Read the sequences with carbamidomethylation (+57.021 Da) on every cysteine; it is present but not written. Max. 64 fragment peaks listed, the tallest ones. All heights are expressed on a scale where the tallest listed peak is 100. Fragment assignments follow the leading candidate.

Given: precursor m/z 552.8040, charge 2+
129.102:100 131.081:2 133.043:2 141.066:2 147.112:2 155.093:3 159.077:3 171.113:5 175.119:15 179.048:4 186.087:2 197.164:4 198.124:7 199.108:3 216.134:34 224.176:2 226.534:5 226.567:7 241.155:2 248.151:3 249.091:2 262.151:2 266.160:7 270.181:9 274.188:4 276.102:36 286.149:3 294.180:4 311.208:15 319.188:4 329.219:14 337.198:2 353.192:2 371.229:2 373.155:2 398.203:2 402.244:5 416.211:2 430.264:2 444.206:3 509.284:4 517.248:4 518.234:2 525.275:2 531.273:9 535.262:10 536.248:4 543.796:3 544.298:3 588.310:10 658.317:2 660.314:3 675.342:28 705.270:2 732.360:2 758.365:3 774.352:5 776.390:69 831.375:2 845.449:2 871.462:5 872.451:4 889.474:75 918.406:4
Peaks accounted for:
m/z 175.119: y1
m/z 198.124: b2-H2O
m/z 199.108: b2-NH3
m/z 216.134: b2
m/z 286.149: y2-NH3
m/z 311.208: b3-H2O
m/z 329.219: b3
m/z 402.244: y3
m/z 430.264: b4
m/z 509.284: y9++
m/z 543.796: parent-H2O++
m/z 544.298: parent-H2O++ isotope
m/z 588.310: y5
m/z 658.317: y6-NH3
m/z 675.342: y6
m/z 776.390: y7
m/z 871.462: y8-H2O
m/z 872.451: y8-NH3
m/z 889.474: y8
Sequences that fit:
* SKLTSGEVQR | confident
Chemical formula: C45H81N15O17
Calculated monoisotopic mass: 1103.5935 Da
Mass error: -0.0 ppm
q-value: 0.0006
Neutral mass: 1103.593 Da
Order not fixed by the main ion series: G6-E7, V8-Q9

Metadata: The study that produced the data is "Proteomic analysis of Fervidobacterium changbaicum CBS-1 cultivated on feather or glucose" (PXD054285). In terms of species, the sample is from Fervidobacterium changbaicum. Experimental condition: strain: CBS-1; genome: CP026721. The enzyme used for digestion was trypsin. For these measurements the instrument was Orbitrap Exploris 480.